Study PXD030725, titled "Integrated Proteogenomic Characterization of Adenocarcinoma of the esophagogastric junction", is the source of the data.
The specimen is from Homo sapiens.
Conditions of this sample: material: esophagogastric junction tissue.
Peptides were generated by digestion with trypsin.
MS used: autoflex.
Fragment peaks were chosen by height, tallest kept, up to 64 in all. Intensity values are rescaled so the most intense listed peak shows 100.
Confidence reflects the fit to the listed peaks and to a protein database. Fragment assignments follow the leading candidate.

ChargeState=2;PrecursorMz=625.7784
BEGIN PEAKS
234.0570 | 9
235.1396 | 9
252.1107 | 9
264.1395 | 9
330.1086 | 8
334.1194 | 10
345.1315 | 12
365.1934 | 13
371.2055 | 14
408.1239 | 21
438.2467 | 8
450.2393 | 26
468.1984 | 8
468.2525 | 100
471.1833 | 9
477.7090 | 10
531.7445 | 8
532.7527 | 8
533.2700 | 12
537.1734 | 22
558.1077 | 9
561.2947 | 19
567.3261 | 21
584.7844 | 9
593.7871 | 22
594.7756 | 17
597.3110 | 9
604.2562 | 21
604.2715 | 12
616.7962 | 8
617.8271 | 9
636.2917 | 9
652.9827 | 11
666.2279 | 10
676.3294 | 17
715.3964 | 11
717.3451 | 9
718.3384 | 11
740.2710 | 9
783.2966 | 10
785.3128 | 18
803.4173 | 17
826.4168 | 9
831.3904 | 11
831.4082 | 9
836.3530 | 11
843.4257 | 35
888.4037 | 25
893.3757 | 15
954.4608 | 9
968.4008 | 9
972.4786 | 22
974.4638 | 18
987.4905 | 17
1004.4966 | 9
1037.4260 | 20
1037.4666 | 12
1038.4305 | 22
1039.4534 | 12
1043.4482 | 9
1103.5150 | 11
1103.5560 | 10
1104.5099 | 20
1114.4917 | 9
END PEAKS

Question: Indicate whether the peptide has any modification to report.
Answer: Yes. On the peptide: oxidation on M1.

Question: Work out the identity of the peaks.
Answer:
371.21,y3
468.25,y4
567.33,y5
843.43,y7
972.48,y8
1103.52,y9
408.12,b3
537.17,b4
783.30,b6
450.24,y4-H2O
826.42,y7-NH3
954.46,y8-H2O
666.23,b5-H2O

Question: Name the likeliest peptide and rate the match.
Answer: M[+15.9949]MEEFVPHSK
P(correct): 95%
Alternative assignments: none close

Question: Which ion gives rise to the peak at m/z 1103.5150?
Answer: m/z 1103.5150 is assigned as y9, that is, the last 9 residues (MEEFVPHSK), charge 1+.

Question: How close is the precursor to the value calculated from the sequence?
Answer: theoretical_mz=625.7808; error=-3.9 ppm.

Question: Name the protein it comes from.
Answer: Nck-associated protein 1 (NCKAP1, Q9Y2A7), residues 192 to 201.

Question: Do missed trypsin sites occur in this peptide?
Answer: None.